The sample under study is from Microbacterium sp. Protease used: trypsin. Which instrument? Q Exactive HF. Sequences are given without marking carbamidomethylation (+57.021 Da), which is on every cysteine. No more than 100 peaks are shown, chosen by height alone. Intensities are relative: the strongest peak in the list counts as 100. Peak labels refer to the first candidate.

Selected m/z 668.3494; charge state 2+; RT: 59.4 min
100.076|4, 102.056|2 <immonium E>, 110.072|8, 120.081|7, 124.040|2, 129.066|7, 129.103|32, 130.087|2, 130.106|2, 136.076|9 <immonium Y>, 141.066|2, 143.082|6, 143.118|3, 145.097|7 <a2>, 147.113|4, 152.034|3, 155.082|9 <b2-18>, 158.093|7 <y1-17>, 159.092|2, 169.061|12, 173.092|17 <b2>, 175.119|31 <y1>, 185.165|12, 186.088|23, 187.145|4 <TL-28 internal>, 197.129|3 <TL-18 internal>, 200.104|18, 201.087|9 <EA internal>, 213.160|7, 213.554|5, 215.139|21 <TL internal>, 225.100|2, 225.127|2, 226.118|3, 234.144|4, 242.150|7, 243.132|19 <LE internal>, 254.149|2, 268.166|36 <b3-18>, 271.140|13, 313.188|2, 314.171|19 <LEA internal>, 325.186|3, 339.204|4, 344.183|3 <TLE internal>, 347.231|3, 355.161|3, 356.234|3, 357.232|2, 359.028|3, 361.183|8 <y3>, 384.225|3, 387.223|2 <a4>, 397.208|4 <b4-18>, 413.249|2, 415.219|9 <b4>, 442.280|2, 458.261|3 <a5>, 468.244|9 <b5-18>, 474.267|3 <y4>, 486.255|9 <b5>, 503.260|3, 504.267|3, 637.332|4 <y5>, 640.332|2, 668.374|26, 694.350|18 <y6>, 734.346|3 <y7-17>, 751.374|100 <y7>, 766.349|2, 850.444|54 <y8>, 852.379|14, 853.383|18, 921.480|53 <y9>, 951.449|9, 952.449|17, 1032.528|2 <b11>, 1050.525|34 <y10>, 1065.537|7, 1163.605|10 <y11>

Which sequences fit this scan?
ATLEAVGGYLGER
Estimated probability: 0.99
Apparently also in the isolation window: AAGALVSFDVNDR [z=2] - 143.082 (b2); 200.104 (b3); 271.140 (b4); 384.225 (b5); 503.260 (y4); 852.379 (y7); 951.449 (y8)